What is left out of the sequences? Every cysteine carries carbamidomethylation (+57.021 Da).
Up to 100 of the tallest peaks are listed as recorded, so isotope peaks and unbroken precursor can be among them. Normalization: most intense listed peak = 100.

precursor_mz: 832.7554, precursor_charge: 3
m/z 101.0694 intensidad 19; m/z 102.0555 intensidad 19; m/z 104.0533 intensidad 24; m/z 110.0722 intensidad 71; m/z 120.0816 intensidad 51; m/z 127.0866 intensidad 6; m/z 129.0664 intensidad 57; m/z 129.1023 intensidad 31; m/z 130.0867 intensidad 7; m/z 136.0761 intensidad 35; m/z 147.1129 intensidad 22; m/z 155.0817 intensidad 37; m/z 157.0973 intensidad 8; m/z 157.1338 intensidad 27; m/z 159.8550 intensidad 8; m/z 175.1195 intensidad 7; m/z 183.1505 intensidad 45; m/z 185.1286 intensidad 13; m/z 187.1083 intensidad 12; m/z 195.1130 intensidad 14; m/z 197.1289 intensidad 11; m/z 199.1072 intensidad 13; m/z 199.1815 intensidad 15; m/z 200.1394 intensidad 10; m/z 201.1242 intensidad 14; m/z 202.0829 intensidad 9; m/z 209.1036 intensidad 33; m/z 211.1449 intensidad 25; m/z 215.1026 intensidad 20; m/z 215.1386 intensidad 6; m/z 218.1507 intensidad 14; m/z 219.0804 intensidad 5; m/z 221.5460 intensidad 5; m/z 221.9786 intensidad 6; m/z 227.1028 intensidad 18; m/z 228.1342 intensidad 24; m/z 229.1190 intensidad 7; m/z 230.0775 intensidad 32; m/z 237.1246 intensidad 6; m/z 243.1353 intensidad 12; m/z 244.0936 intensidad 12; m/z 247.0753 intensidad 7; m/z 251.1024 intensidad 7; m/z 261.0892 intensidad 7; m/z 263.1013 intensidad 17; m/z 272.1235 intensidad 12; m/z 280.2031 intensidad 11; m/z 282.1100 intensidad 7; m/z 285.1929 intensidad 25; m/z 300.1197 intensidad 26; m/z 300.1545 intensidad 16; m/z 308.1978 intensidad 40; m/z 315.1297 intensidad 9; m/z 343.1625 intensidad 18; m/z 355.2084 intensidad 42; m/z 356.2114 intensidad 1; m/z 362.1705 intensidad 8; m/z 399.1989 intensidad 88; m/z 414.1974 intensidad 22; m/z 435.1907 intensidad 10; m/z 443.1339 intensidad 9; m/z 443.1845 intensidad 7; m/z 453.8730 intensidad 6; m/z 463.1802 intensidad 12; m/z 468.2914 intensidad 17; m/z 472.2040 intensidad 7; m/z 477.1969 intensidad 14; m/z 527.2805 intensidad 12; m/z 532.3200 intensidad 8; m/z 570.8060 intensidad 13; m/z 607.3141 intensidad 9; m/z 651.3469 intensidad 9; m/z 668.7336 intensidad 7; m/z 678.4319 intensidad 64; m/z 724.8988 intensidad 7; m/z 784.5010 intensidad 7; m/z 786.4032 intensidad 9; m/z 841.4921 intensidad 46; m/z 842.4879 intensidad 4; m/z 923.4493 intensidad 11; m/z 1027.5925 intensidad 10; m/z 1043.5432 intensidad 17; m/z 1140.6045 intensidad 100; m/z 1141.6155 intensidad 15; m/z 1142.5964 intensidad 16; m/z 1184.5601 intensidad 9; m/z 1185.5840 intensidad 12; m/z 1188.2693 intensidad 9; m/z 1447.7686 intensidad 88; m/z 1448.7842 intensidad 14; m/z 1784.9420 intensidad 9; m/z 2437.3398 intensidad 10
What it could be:
  GAAIDVFDMEPPIPSDYPLLHAK 0.99
Modified residues: none
Formula: C115H174N26O34S
Share of listed intensity explained: 68%
Neutral mass: 2495.244 Da
Residues the ladder does not order: G1-A2, A3-V6, F7-E10, P11-I13, S15-D16, P18-L19
Annotation: 101.0694 (a2), 102.0555 (E immonium), 104.0533 (M immonium), 110.0722 (H immonium), 120.0816 (F immonium), 129.0664 (b2), 129.1023 (y1-H2O), 130.0867 (y1-NH3), 136.0761 (Y immonium), 147.1129 (y1), 157.1338 (AI-CO internal), 183.1505 (PI-CO internal), 185.1286 (AI internal), 187.1083 (DV-CO internal), 195.1130 (PP internal), 199.1072 (EP-CO internal), 200.1394 (y2-H2O), 201.1242 (y2-NH3), 209.1036 (HA internal), 211.1449 (PI internal), 215.1026 (DV internal), 218.1507 (y2), 219.0804 (DM-CO internal), 227.1028 (EP internal), 229.1190 (ID internal), 247.0753 (DM internal), 261.0892 (ME internal), 263.1013 (FD internal), 282.1100 (PSD-H2O internal), 300.1197 (PSD internal), 300.1545 (AID internal), 308.1978 (PPI internal), 355.2084 (y3), 356.2114 (y3 iso1), 362.1705 (DVF internal), 463.1802 (PSDY internal), 468.2914 (y4), 477.1969 (DVFD internal), 527.2805 (b6), 532.3200 (PLLHA internal), 570.8060 (y10^2), 678.4319 (y6), 841.4921 (y7), 842.4879 (y7 iso1), 1043.5432 (y9), 1140.6045 (y10), 1141.6155 (y10 iso1), 1447.7686 (y13), 1448.7842 (y13 iso1)

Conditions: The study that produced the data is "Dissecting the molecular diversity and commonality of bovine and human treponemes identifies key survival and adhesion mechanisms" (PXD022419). Sample details: material: cell pellet. Proteolytic enzyme: trypsin. Note that the instrument was Q Exactive.